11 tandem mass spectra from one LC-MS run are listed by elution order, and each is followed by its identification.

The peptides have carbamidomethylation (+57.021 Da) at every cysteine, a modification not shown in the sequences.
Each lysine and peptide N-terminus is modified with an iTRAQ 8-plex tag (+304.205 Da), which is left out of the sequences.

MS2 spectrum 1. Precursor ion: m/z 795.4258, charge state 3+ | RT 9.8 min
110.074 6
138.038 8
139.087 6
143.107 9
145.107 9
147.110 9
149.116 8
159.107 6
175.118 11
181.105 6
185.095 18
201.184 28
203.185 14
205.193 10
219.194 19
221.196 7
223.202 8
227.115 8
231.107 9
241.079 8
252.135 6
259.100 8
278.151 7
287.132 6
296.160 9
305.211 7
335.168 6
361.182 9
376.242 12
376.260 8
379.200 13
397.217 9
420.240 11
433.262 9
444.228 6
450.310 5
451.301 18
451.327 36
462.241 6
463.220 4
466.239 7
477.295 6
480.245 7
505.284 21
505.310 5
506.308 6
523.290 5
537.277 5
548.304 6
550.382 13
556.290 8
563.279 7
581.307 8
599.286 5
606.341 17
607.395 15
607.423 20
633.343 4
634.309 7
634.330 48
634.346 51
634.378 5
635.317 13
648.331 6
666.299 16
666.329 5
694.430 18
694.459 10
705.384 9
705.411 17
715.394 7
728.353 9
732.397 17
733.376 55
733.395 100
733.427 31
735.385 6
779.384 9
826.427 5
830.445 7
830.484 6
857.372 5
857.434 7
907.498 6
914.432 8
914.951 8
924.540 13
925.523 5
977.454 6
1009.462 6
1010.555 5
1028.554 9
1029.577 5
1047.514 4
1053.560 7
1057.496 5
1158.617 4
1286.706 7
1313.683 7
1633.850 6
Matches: {"AEEVPPTTTTEETSGVK": 0.99}
Mods: only the fixed ones
Formula: C88[13C]14H170N24[15N]2O38
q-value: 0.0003
Protein: Plasma membrane-associated cation-binding protein (Ahy_B04g070361, A0A444ZGE9)
Peaks accounted for: 305.211 is cleaved tag; 376.242 is b1; 477.295 is a2; 505.284 is b2; 550.382 is y2; 606.341 is a3; 607.395 is y3; 634.330 is b3; 694.430 is y4; 715.394 is b4-H2O; 733.395 is b4; 826.427 is y13^2+; 830.445 is b5; 907.498 is y6-NH3; 924.540 is y6; 1010.555 is b7-H2O; 1028.554 is b7; 1053.560 is y7; 1313.683 is b10-H2O; 1633.850 is y13-H2O

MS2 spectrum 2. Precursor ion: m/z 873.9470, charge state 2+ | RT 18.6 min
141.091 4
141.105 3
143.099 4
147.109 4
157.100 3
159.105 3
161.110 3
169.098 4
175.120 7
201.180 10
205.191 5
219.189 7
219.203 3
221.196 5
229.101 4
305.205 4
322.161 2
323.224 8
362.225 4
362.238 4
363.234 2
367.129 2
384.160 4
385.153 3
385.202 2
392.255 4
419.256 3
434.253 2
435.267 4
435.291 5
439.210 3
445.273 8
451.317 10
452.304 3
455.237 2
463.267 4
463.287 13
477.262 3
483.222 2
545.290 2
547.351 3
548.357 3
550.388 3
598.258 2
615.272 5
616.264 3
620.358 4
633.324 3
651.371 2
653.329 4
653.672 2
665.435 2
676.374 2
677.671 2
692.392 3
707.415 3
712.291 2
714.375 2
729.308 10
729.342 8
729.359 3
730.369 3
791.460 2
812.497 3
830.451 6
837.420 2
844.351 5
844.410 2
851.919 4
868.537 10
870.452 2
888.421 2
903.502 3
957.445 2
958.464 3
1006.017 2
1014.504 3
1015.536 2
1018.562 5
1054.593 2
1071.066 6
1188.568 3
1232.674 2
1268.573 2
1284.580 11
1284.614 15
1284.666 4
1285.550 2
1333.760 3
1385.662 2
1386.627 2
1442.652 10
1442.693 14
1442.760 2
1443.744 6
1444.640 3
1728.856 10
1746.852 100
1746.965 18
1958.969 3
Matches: {"GTPMVLDNNYYR": 0.90}
Mods: only the fixed ones
Formula: C70[13C]7H119N20[15N]O23S
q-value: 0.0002
Peaks accounted for: 175.120 is y1; 362.238 is b1; 435.291 is a2; 445.273 is b2-H2O; 463.287 is b2; 598.258 is y4-NH3; 712.291 is y5-NH3; 729.342 is y5; 844.351 is y6; 957.445 is y7; 1018.562 is b7; 1284.614 is y10; 1385.662 is y11

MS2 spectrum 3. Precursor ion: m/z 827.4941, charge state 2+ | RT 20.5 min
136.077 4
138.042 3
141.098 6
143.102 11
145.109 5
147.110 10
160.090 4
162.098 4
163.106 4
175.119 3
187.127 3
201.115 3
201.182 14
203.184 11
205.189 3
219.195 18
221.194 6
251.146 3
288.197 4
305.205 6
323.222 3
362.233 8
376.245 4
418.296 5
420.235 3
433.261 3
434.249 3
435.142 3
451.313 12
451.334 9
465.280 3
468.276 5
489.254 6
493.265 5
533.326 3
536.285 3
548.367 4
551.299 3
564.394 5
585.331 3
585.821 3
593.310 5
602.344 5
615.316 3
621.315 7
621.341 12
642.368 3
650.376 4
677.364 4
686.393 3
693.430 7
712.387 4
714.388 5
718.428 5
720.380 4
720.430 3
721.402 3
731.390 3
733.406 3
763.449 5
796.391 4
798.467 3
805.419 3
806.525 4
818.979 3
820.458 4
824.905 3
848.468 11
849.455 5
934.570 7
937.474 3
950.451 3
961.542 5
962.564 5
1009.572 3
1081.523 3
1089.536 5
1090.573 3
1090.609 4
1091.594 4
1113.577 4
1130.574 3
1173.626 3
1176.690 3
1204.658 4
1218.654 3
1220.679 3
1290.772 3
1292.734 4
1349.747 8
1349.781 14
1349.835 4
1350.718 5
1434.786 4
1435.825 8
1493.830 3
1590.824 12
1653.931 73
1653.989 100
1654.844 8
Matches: {"GMQVQLELK": 0.90}
Mods: only the fixed ones
Formula: C59[13C]14H128N18[15N]2O20S
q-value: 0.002
Peaks accounted for: 362.233 is b1; 451.313 is y1; 465.280 is a2; 493.265 is b2; 564.394 is y2; 621.341 is b3; 693.430 is y3; 720.380 is b4; 806.525 is y4; 818.979 is precursor-NH3^2+; 820.458 is a5; 848.468 is b5; 934.570 is y5; 961.542 is b6; 1090.573 is b7; 1292.734 is y8

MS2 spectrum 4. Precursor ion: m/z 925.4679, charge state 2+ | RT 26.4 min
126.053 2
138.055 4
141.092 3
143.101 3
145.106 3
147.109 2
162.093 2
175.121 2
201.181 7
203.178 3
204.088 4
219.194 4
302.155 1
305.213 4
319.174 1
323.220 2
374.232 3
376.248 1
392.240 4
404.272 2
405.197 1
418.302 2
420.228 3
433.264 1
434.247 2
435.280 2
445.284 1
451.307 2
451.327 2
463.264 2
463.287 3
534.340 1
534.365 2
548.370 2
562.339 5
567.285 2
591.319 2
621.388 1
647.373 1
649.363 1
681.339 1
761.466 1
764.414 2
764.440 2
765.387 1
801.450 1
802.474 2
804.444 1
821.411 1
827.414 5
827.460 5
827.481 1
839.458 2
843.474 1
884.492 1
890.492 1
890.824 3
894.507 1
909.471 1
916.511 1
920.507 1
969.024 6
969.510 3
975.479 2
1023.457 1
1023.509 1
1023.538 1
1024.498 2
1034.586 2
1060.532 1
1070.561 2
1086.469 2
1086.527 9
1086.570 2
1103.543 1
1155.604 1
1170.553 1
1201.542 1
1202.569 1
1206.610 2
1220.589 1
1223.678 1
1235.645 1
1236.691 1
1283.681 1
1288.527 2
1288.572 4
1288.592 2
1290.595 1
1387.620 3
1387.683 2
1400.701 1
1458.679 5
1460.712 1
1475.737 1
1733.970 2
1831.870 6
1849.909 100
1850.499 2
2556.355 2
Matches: {"SAVSDGSDFLFTGSR": 0.90}
Mods: only the fixed ones
Formula: C73[13C]7H124N21[15N]O28
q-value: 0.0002
Protein: WD repeat-containing protein (Ahy_A06g027464, A0A445CNR9)
Peaks accounted for: 175.121 is y1; 305.213 is cleaved tag; 319.174 is y3; 392.240 is b1; 420.228 is y4; 435.280 is a2; 463.287 is b2; 534.365 is a3; 567.285 is y5; 764.414 is b5; 1023.509 is b8; 1086.527 is y10; 1170.553 is b9; 1201.542 is y11; 1288.572 is y12; 1458.679 is y14

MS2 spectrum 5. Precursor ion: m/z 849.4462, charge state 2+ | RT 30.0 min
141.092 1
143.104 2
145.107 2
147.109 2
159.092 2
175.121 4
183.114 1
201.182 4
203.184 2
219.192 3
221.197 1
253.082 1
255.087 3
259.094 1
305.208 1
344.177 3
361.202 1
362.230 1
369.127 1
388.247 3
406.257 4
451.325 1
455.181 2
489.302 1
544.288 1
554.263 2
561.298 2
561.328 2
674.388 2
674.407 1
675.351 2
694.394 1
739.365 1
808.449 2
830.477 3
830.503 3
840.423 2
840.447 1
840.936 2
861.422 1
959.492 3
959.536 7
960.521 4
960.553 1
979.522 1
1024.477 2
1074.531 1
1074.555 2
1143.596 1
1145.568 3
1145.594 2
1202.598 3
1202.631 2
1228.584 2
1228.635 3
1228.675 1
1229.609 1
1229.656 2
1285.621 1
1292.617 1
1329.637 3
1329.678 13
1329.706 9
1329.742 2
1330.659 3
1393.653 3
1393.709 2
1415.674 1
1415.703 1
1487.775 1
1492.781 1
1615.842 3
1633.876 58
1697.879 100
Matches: {"TM[Oxidation]ADEGVISLWR": 0.90}
Mods: oxidation on M2
Formula: C67[13C]7H120N19[15N]O23S
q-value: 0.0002
Peaks accounted for: 159.092 is imm. W; 175.121 is y1; 344.177 is y2-NH3; 361.202 is y2; 406.257 is b1; 544.288 is y4-NH3; 674.407 is y5; 739.365 is b4; 830.477 is y7; 840.447 is precursor-H2O^2+; 840.936 is precursor-NH3^2+; 861.422 is b6-CH4SO; 959.536 is y8; 1024.477 is b7; 1074.555 is y9; 1145.594 is y10; 1228.635 is y11-CH4SO; 1292.617 is y11; 1697.879 is precursor

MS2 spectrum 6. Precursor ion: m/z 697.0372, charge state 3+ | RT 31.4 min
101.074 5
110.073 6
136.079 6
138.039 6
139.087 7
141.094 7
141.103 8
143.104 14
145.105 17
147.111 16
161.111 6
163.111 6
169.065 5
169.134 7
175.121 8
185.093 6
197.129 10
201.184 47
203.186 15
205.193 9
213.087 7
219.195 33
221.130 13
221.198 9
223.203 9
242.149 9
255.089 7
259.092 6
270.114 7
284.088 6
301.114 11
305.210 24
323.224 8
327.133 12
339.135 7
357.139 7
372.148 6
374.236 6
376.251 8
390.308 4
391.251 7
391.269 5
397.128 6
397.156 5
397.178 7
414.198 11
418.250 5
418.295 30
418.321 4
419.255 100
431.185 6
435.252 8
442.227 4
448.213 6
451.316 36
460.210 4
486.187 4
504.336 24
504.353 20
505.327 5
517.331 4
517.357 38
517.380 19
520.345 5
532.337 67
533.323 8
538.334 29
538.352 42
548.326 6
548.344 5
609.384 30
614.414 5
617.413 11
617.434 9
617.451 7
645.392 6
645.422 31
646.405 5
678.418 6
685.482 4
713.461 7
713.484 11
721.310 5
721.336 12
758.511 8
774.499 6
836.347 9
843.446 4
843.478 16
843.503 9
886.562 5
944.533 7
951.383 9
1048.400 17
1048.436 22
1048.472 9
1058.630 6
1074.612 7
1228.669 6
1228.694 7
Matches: {"IVPVLSQPDDSWSGER": 0.90}
Mods: only the fixed ones
Formula: C85[13C]7H145N24[15N]O30
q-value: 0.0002
Peaks accounted for: 175.121 is y1; 305.210 is cleaved tag; 390.308 is a1; 418.295 is b1; 431.185 is y4-NH3; 448.213 is y4; 517.357 is b2; 614.414 is b3; 713.484 is b4; 721.336 is y6; 836.347 is y7; 951.383 is y8; 1048.436 is y9

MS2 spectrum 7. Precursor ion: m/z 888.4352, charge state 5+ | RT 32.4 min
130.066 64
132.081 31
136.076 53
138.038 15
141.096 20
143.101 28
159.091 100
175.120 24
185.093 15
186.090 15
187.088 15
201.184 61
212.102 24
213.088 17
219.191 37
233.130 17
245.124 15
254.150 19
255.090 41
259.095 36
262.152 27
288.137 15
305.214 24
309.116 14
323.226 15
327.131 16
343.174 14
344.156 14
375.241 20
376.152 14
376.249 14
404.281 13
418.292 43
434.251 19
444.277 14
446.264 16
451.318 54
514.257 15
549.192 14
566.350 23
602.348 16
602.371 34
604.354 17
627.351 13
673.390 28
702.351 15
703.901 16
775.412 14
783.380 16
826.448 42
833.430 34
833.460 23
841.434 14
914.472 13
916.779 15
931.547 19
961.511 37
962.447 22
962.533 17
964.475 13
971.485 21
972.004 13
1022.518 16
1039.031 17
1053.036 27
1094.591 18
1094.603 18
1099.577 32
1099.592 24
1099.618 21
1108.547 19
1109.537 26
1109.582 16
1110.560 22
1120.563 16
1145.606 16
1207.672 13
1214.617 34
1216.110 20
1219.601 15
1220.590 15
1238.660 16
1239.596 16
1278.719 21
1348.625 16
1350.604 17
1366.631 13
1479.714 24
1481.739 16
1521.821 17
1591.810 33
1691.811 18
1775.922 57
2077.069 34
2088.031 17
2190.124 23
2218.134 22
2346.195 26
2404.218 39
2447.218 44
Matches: {"LNAQRPDNRIESEGGYIETWNPNNQEFQCAGVALSR": 0.90}
Mods: only the fixed ones
Formula: C182[13C]7H293N58[15N]O63S
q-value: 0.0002
Peaks accounted for: 136.076 is imm. Y; 159.091 is imm. W; 175.120 is y1; 245.124 is y2-NH3; 262.152 is y2; 305.214 is cleaved tag; 327.131 is internal PDN; 375.241 is y3; 418.292 is b1; 444.277 is b5^2+; 446.264 is y4; 602.371 is y6; 673.390 is y7; 702.351 is b16^3+; 833.430 is y8; 841.434 is b12-NH3^2+; 914.472 is b13^2+; 916.779 is b21^3+; 1053.036 is b16^2+; 1099.618 is b7; 1108.547 is y10; 1109.582 is b17^2+; 1216.110 is b19-NH3^2+; 1219.601 is y11-H2O; 1220.590 is y11-NH3; 1348.625 is y12-NH3; 1479.714 is y13; 2088.031 is b16-NH3; 2218.134 is b17

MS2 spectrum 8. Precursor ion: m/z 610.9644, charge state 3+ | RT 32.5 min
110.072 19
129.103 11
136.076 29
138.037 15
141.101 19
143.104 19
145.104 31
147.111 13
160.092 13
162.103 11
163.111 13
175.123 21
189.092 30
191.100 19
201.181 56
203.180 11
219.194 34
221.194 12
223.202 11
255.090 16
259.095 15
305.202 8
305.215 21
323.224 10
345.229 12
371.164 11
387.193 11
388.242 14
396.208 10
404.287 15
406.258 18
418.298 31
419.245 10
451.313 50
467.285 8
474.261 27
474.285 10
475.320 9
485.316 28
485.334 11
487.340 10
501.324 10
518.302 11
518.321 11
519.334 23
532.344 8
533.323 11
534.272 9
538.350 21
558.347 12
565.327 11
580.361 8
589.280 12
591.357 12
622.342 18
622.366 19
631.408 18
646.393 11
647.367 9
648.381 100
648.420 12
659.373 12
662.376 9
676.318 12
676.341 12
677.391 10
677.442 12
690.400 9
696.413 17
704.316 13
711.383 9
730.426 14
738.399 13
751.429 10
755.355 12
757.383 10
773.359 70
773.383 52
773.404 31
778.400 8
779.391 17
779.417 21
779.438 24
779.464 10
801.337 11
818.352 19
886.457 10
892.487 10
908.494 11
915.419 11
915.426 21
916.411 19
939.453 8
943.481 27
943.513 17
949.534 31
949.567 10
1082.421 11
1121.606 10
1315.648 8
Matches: {"LM[Oxidation]GFFPNDDEVAR": 0.90}
Mods: oxidation on M2
Formula: C74[13C]7H123N20[15N]O25S
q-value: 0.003
Protein: NADH-ubiquinone oxidoreductase 21kDa subunit N-terminal domain-containing protein (Ahy_B04g069612, A0A444ZD95)
Peaks accounted for: 345.229 is y3; 418.298 is b1; 474.261 is y4; 558.347 is b3-CH4SO; 565.327 is b2; 589.280 is y5; 622.342 is b3; 704.316 is y6; 801.337 is y7-NH3; 818.352 is y7; 915.419 is y8; 949.534 is b6-CH4SO

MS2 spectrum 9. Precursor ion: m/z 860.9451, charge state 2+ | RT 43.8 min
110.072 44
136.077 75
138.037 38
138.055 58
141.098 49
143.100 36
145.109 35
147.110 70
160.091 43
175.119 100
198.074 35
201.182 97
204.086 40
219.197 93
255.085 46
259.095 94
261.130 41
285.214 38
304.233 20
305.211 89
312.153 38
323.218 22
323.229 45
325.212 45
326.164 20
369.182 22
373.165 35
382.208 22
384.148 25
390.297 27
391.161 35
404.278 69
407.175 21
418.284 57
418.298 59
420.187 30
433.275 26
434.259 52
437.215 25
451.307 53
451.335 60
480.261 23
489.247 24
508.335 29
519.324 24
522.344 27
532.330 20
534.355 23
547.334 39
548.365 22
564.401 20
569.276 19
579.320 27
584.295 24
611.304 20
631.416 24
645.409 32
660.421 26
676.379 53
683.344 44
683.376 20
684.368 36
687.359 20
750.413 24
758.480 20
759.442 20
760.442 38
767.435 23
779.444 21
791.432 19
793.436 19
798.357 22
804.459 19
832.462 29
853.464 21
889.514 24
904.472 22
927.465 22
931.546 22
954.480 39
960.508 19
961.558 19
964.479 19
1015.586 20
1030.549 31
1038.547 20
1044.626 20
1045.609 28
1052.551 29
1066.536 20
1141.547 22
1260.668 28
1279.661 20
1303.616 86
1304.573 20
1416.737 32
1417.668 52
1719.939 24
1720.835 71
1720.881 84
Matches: {"IYGEGVDVFFDR": 0.90}
Mods: only the fixed ones
Formula: C73[13C]7H117N18[15N]O23
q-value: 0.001
Peaks accounted for: 136.077 is imm. Y; 175.119 is y1; 305.211 is cleaved tag; 390.297 is a1; 418.298 is b1; 420.187 is y3-NH3; 437.215 is y3; 584.295 is y4; 683.344 is y5; 767.435 is b4; 954.480 is y8; 1038.547 is b7; 1303.616 is y11

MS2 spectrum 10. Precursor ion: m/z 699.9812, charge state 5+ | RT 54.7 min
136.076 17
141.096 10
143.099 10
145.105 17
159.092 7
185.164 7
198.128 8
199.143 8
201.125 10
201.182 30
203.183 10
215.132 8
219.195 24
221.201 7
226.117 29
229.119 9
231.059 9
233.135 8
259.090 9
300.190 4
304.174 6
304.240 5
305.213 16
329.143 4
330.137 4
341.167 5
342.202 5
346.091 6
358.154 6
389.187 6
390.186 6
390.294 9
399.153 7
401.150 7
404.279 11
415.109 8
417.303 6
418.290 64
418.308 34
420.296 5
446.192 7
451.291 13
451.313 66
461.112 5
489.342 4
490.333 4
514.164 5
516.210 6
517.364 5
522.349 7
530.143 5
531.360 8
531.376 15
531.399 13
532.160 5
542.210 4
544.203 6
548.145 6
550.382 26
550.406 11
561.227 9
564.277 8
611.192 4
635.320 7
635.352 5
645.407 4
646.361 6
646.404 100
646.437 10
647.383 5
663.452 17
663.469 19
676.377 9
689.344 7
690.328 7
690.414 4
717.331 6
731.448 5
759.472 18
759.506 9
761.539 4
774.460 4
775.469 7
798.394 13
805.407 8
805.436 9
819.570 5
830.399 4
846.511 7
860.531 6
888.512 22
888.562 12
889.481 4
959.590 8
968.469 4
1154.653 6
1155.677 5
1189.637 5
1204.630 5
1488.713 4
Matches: {"LIDLEADDDDSVVVTLVPQYGDGVIVK": 0.90}
Mods: only the fixed ones
Formula: C142[13C]14H255N35[15N]2O52
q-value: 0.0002
Peaks accounted for: 136.076 is imm. Y; 300.190 is internal VVT; 305.213 is cleaved tag; 329.143 is internal GDGV; 342.202 is internal IDL; 390.294 is a1; 418.290 is b1; 451.313 is y1; 461.112 is internal DDDD; 531.376 is b2; 550.382 is y2; 561.227 is internal PQYGD; 646.404 is b3; 646.437 is y3-NH3; 663.469 is y3; 759.506 is b4; 819.570 is y5; 860.531 is a5; 888.512 is b5; 959.590 is b6; 1154.653 is y8; 1189.637 is b8; 1488.713 is b11-H2O

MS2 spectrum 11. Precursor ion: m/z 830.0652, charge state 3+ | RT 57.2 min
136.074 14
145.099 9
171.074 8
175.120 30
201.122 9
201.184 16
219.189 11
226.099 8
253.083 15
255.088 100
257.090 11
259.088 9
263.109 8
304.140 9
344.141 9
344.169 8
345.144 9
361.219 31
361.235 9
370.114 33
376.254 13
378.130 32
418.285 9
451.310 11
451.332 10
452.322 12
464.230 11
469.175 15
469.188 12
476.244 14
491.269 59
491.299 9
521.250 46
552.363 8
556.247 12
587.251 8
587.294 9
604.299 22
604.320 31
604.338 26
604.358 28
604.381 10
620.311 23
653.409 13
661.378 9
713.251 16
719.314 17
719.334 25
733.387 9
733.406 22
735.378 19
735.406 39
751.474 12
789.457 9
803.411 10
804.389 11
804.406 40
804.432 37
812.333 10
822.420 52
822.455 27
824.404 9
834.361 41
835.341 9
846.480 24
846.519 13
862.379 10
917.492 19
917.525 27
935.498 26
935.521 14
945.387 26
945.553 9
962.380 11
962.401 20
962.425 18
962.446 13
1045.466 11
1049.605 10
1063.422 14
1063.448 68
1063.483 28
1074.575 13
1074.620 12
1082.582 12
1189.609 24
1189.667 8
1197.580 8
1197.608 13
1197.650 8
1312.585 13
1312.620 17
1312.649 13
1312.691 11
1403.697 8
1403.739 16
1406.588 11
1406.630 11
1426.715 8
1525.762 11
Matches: {"ADIMSIFDDLTQDDQDSVR": 0.99}
Mods: only the fixed ones
Formula: C97[13C]7H166N27[15N]O40S
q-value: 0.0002
Peaks accounted for: 175.120 is y1; 361.219 is y3; 376.254 is b1; 378.130 is internal FDD; 476.244 is y4; 491.269 is b2; 604.299 is y5; 604.358 is b3; 719.334 is y6; 735.406 is b4; 804.432 is b5-H2O; 822.420 is b5; 824.404 is precursor-NH3^3+; 834.361 is y7; 917.492 is b6-H2O; 935.521 is b6; 945.387 is y8-NH3; 962.425 is y8; 1045.466 is y9-H2O; 1063.448 is y9; 1082.582 is b7; 1197.608 is b8; 1312.649 is b9; 1406.588 is y12

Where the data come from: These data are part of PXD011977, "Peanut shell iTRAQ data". Sample source (organism): Arachis hypogaea. The sample: run type: fraction series; material: shell; extract: high-pH reversed-phase peptide fraction; itraq channels: mixed treatment conditions. Protein digestion was performed with trypsin. The measurements were made on TripleTOF 5600.